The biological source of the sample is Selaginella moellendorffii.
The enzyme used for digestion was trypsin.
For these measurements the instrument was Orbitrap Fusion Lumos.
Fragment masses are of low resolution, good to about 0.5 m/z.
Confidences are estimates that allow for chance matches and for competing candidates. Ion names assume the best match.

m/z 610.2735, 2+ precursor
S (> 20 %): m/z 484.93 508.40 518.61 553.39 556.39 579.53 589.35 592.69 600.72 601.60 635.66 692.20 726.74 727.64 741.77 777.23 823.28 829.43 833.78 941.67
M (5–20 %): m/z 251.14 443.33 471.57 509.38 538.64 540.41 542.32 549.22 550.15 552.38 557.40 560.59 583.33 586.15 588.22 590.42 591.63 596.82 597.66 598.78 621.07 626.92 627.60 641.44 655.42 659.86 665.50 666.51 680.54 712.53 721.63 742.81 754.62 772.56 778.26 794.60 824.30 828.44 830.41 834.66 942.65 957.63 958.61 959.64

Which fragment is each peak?
508.40 is y4, 579.53 is y5, 680.54 is y6, 794.60 is y7, 941.67 is y8, 471.57 is y8++, 540.41 is b4, 641.44 is b5, 712.53 is b6, 251.14 is a2, 601.60 is precursor-H2O++, 509.38 is y4 isotope, 942.65 is y8 isotope

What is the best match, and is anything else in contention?
#1 DYFNTAGFER (confidence 0.99)